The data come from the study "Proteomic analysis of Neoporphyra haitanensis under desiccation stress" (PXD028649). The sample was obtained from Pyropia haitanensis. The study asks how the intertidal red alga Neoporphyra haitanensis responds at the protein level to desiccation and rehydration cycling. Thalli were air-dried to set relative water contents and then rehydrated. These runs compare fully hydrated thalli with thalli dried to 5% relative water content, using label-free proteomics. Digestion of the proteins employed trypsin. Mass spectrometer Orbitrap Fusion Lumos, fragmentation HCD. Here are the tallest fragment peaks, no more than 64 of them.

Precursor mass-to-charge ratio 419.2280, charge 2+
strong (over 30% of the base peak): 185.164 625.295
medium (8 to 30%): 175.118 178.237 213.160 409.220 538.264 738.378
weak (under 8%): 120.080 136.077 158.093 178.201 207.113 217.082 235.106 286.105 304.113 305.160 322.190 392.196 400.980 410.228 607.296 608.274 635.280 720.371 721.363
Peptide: VLSESFR
Conf.: confident
Mods: none; Monoisotopic mass: 836.4392 Da; Precursor mass error: +2.7 ppm; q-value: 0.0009; Protein: Phycobilisome rod-core linker polypeptide (cpcG, M9PRA9); Residues: 88-94; Peptide ends: one end was not made by the enzyme; Stretches of unproven order: none
Peak annotations: 120.080 imm. F, 158.093 y1-NH3, 175.118 y1, 185.164 a2, 207.113 internal SF-CO, 213.160 b2, 217.082 internal SE, 235.106 internal SF, 286.105 internal SES-H2O, 304.113 internal SES, 305.160 y2-NH3, 322.190 y2, 392.196 y3-NH3, 409.220 y3, 538.264 y4, 608.274 y5-NH3, 625.295 y5, 720.371 y6-H2O, 738.378 y6